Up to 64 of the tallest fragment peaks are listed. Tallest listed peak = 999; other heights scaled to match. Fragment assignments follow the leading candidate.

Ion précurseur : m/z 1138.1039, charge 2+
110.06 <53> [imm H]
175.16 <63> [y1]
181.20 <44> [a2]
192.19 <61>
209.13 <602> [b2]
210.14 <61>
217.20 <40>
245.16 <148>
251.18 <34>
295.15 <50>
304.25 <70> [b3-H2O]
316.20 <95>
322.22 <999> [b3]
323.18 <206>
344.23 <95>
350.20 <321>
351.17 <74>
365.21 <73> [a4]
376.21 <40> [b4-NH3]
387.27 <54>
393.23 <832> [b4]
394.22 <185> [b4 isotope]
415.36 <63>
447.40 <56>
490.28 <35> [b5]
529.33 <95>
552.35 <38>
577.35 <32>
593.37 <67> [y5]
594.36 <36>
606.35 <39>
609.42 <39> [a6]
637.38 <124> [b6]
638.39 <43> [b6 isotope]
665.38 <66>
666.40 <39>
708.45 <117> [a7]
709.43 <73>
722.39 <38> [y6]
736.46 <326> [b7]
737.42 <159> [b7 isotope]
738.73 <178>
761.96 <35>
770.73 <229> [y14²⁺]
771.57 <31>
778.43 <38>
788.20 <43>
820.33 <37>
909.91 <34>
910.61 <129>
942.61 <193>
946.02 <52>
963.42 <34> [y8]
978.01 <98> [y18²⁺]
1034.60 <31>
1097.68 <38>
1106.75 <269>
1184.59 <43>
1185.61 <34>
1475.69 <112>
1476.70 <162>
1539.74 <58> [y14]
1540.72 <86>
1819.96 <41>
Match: AHLAPFVPGHSVVQIEGM[Oxidation]LTR
Conf.: very high, 99%
Mods: oxidation on M18 | Formula: C102H163N29O28S | Calculated monoisotopic mass: 2274.1943 Da | Bonds covered: 10 of 20 | Observed mass: 2274.193 Da

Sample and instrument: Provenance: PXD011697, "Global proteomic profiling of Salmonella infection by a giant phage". Recorded for this sample: organism: Salmonella enterica serovar Typhimurium; material: cells; medium: M9CA medium with glucose. Enzyme used for proteolysis: trypsin. Tandem mass spectra were obtained on Orbitrap Fusion Lumos. MS2 resolution: low (0.5 m/z tolerance).